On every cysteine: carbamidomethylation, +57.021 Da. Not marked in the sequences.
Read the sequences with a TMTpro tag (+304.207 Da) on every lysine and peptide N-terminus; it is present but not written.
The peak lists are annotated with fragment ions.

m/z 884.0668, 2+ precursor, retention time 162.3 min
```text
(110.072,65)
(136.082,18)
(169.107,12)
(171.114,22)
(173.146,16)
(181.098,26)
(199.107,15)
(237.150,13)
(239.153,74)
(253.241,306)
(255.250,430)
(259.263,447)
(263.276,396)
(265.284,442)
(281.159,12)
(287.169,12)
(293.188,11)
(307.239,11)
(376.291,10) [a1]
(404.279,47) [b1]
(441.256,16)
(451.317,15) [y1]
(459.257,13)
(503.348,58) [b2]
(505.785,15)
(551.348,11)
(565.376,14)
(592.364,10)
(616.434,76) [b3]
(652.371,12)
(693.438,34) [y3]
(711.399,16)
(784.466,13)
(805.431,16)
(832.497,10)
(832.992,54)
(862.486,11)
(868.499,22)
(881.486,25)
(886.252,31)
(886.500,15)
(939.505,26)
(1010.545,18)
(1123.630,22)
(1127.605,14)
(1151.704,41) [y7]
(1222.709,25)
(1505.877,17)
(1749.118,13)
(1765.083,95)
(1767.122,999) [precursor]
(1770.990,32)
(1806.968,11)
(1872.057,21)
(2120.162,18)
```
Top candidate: VVLPTFILEK (very likely, 90%)
Modified residues: only the fixed ones
Formula: C73[13C]14H145N13[15N]4O20
Monoisotopic mass: 1766.1203 Da
Mass error: -0.7 ppm
Matched intensity: 30%
Stretches of unproven order: P4-I7, L8-E9

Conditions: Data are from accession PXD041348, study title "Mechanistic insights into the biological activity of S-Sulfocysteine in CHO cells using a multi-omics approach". Taxonomy: Cricetulus griseus. Proteolytic enzyme: trypsin. Data acquired on timsTOF Pro.